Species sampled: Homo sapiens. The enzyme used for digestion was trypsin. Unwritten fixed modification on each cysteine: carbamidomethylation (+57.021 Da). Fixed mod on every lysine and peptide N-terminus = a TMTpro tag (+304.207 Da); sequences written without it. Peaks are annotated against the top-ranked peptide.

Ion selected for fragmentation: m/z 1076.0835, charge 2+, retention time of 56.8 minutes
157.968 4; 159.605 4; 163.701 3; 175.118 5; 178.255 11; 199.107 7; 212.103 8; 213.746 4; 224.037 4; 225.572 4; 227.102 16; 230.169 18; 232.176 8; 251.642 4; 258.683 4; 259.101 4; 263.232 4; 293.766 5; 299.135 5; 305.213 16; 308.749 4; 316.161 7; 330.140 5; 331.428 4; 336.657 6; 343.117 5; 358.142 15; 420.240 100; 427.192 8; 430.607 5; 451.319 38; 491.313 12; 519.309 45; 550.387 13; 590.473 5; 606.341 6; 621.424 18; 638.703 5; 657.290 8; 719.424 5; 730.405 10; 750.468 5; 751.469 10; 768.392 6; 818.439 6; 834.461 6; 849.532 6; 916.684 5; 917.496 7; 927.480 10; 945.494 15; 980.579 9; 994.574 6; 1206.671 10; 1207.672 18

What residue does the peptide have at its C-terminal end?
K, that is, lysine.

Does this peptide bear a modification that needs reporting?
No reportable modification.

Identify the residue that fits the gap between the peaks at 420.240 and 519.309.
A difference of 99.069 is observed; it matches valine (V), residue mass 99.068.

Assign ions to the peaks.
451.319 (y1 +K), 550.387 (y2 +V), 621.424 (y3 +A), 750.468 (y4 +E), 849.532 (y5 +V), 980.579 (y6 +M), 1206.671 (y8 +PE), 420.240 (b1 +D), 519.309 (b2 +V), 730.405 (b4 +PN), 945.494 (b6 +SQ), 927.480 (b6-H2O), 491.313 (a2), 917.496 (a6), 199.107 (int. PE-CO), 212.103 (int. PN), 227.102 (int. PE), 299.135 (int. PNS), 330.140 (int. NSQ), 358.142 (int. PEM), 427.192 (int. PNSQ), 657.290 (int. PEMVEA), 305.213 (intact tag)

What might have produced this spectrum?
DVPNSQPEMVEAVK, very high

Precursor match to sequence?
-0.7 ppm, based on a calculated m/z of 1076.0842.

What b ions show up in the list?
b1, b2, b4 and b6.

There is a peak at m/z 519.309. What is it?
m/z 519.309 represents b2, namely the first 2 residues (DV), charge 1+.

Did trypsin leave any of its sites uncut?
Zero.